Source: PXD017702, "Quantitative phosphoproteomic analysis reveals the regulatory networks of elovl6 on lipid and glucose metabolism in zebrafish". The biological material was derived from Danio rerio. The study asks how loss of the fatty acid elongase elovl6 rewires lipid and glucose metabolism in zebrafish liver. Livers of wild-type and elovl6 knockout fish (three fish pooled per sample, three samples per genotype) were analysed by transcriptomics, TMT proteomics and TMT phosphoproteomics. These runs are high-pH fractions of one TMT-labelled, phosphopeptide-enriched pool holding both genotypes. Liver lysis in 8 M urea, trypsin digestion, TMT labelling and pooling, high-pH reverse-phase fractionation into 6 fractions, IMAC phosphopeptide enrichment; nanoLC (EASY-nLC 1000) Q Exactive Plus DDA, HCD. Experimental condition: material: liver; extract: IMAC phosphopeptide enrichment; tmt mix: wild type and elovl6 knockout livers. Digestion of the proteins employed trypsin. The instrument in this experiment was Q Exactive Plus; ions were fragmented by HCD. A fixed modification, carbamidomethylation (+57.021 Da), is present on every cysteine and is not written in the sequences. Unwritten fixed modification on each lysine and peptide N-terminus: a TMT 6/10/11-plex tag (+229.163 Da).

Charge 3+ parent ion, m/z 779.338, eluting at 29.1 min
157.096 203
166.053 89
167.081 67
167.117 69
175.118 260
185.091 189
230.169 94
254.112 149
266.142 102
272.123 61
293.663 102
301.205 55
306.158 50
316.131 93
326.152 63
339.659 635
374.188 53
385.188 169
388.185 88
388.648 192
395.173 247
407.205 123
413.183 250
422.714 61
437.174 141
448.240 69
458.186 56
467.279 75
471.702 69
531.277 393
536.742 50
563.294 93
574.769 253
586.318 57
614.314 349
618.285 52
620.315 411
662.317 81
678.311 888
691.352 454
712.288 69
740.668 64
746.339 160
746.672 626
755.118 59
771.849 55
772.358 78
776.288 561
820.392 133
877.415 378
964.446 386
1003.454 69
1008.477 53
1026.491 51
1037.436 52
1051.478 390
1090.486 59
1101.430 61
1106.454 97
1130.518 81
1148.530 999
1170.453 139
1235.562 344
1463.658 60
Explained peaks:
y(1) 175.12
y(2) 306.16
y(3) 407.21
y(5) 563.29
y(6) 620.32
y(7) 691.35
y(8) 820.39
y(9) 877.42
y(10) 964.45
y(11) 1051.48
y(12) 1148.53
y(12)++ 574.77
y(13) 1235.56
y(13)++ 618.29
y(15) 1463.66
b(1) 301.21
b(2) 448.24
b(4) 776.29
b(7) 1101.43
y(12)-H2O 1130.52
y(16)-H2O++ 771.85
b(3)-H3PO4 531.28
b(4)-H3PO4 678.31
b(4)-CH4SO 712.29
b(7)-H3PO4 1003.45
b(7)-CH4SO 1037.44
b(8)-H3PO4 1090.49
b(8)-H2O 1170.45
precursor-H3PO4+++ 746.67
internal GV 157.10
internal SP-H2O 167.08
internal SP 185.09
internal SPS-H2O 254.11
internal SPS 272.12
internal PMS 316.13
internal PPM 326.15
internal PPMS 413.18
internal PSSGE 458.19
cleaved tag 230.17
y(16)-H2O++ M+1 772.36
Candidate sequences:
  AM[Oxidation]T[Phospho]M[Oxidation]PPMSPSSGEAGGVTMR, near certain
Modifications: oxidation on M2, phosphorylation on T3 and oxidation on M4
Calculated monoisotopic mass: 2334.9921 Da
Explained intensity: 74%
Source protein: Spectrin beta chain (sptbn2, A0AB32TRJ9)
Location: 2359-2378
Observed mass: 2334.992 Da
Order taken from the database: T3-M4, P6-M7, G16-V17